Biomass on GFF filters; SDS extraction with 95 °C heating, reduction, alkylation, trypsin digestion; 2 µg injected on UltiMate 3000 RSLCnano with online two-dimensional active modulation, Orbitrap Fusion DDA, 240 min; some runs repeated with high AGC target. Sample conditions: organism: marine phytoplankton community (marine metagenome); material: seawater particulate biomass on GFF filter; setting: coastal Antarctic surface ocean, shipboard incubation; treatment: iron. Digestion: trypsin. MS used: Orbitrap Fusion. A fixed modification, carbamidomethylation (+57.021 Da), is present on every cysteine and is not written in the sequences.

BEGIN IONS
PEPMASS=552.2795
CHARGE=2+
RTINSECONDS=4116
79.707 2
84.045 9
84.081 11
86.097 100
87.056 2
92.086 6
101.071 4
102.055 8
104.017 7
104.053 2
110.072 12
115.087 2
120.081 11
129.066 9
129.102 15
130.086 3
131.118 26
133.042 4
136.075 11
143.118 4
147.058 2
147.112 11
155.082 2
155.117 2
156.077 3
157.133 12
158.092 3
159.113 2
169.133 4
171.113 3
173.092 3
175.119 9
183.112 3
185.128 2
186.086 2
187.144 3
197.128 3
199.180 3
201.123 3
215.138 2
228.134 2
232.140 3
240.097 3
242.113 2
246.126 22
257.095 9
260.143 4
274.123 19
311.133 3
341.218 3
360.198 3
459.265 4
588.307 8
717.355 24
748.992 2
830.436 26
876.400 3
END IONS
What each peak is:
175.12,y1 +R
232.14,y2 +G
360.20,y3 +Q
459.27,y4 +V
588.31,y5 +E
717.36,y6 +E
830.44,y7 +I
274.12,b2 +LC
158.09,y1-NH3
246.13,a2
186.09,int QG
228.13,int VQ
84.05,imm. E-H2O
86.10,imm. L/I
101.07,imm. Q
102.06,imm. E
133.04,imm. C(cam)
Proposed peptides:
* LCIEEVQGR: 99%
Monoisotopic mass: 1102.5441 Da
Precursor error: +0.3 ppm
Matched intensity: 54%
Bond coverage: 7 of 8
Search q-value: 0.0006
Neutral mass: 1102.544 Da